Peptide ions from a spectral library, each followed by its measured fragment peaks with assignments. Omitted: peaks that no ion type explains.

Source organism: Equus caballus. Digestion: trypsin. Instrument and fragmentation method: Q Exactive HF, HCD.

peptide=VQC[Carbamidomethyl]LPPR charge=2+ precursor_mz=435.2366
175.119 ... 25 y1
211.108 ... 12 b2-NH3
228.135 ... 25 b2
272.172 ... 5 y2
352.197 ... 12 y3-NH3
369.224 ... 52 y3
388.164 ... 7 b3
482.310 ... 19 y4
642.339 ... 100 y5
753.374 ... 15 y6-NH3
770.397 ... 8 y6
Reliability: 99%